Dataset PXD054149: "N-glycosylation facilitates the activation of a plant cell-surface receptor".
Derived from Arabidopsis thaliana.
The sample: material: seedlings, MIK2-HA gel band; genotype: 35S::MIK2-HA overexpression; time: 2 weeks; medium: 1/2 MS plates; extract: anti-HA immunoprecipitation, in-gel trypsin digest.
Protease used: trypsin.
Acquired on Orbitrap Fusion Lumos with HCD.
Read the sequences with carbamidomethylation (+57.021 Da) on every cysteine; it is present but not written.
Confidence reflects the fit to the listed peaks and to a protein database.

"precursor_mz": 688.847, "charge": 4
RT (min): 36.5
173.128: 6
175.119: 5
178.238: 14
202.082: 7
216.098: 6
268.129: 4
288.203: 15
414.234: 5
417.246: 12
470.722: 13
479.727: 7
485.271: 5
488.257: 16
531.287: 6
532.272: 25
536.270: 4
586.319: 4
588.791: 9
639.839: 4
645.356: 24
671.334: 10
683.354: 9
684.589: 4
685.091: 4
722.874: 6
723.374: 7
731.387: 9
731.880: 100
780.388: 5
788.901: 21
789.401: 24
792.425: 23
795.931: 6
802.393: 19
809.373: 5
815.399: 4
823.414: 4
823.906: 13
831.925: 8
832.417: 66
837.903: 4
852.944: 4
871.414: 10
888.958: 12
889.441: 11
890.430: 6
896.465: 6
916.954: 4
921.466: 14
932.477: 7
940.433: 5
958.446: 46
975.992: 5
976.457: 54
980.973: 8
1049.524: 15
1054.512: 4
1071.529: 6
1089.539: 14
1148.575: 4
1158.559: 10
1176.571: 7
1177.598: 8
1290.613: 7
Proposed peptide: KLNETTDSSISNPSTKQEFLN(deam)EIR [high]
Chemical formula: C116H190N32O45
Calculated mass: 2751.3563 Da
Share of listed intensity explained: 84%
Bond coverage: 18 of 23
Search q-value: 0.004
Observed mass: 2751.359 Da
Residues the ladder does not order: K1-E4, T6-D7, T15-K16
Peak annotations: 175.119 (y1); 202.082 (int. SN); 288.203 (y2); 414.234 (int. PSTK); 417.246 (y3); 479.727 (b9-H2O²⁺); 485.271 (b4); 488.257 (y12³⁺); 532.272 (y4); 536.270 (b10-H2O²⁺); 586.319 (b5); 588.791 (b11²⁺); 639.839 (y10²⁺); 645.356 (y5); 671.334 (int. PSTKQE); 683.354 (y11²⁺); 684.589 (p-NH3⁴⁺); 722.874 (y12-H2O²⁺); 723.374 (y12-NH3²⁺); 731.880 (y12²⁺); 780.388 (y13-NH3²⁺); 788.901 (y13²⁺); 789.401 (y13²⁺+i); 792.425 (y6); 802.393 (b7); 823.414 (y14-H2O²⁺); 823.906 (y14-NH3²⁺); 832.417 (y14²⁺); 871.414 (b8-H2O); 888.958 (y15²⁺); 921.466 (y7); 932.477 (y16²⁺); 958.446 (b9-H2O); 975.992 (y17²⁺); 976.457 (b9); 980.973 (b18²⁺); 1049.524 (y8); 1054.512 (b19²⁺); 1071.529 (b10-H2O); 1089.539 (b10); 1148.575 (a11); 1158.559 (b11-H2O); 1176.571 (b11); 1290.613 (b12)